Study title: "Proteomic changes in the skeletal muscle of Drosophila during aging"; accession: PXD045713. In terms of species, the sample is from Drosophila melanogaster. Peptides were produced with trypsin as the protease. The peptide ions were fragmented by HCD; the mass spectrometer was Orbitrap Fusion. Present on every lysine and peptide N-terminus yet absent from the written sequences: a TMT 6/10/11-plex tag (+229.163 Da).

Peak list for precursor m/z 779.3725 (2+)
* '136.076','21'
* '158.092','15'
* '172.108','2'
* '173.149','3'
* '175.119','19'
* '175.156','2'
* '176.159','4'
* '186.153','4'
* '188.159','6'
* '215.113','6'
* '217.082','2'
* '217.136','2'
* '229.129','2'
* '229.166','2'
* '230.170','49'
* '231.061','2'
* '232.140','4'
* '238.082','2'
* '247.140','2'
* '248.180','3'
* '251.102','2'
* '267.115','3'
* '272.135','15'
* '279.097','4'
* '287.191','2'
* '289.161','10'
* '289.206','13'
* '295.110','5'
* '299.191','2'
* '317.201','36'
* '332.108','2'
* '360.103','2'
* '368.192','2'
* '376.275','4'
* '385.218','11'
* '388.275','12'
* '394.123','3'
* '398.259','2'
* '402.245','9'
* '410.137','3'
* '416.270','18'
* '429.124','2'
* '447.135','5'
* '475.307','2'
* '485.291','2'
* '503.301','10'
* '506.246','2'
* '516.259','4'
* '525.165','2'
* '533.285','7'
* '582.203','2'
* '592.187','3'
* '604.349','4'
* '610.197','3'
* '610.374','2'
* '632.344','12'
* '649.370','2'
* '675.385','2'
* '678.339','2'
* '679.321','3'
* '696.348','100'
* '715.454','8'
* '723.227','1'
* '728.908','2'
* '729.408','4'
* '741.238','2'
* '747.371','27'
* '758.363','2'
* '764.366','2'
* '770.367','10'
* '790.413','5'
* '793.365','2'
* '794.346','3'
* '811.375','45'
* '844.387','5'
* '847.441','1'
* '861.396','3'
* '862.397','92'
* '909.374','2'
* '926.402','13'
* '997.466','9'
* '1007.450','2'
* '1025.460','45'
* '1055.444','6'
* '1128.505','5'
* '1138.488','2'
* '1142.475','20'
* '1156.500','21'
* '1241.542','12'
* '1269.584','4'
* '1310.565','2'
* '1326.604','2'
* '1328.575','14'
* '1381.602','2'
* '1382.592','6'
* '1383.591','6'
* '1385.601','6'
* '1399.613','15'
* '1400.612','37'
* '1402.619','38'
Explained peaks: y1 +R (175.12), y2 +G (232.14), y3 +G (289.16), y4 +L (402.25), y5 +M (533.29), y6 +Y (696.35), y7 +D (811.38), y8 +D (926.40), y9 +E (1055.44), y10 +S (1142.48), y11 +V (1241.54), b1 +S (317.20), b2 +V (416.27), b3 +S (503.30), b4 +E (632.34), b5 +D (747.37), b6 +D (862.40), b7 +Y (1025.46), b8 +M (1156.50), b9 +L (1269.58), b10 +G (1326.60), y1-NH3 (158.09), y2-NH3 (215.11), y3-NH3 (272.14), y4-NH3 (385.22), y5-NH3 (516.26), y6-NH3 (679.32), y7-H2O (793.37), y7-NH3 (794.35), y8-NH3 (909.37), b2-H2O (398.26), b3-H2O (485.29), b6-H2O (844.39), b7-H2O (1007.45), b8-H2O (1138.49), a1 (289.21), a2 (388.28), a3 (475.31), a4 (604.35), a7 (997.47), a8 (1128.51), p-H2O++ (770.37), int. SE (217.08), int. DD (231.06), int. DY-CO (251.10), int. YM-CO (267.12), int. DY (279.10), int. YM (295.11), int. SED (332.11), int. EDD (360.10), int. DDY (394.12), int. DYM (410.14), int. SEDD (447.14), int. DDYM (525.17), immonium Y (136.08), tag ion (230.17)
Match: SVSEDDYMLGGR (prob. 0.99)
Molecular formula: C62[13C]4H105N16[15N]O24S; Mass error: -2.5 ppm; Intensity explained: 77%; Bond coverage: 11 of 11; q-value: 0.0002; Organism: Drosophila melanogaster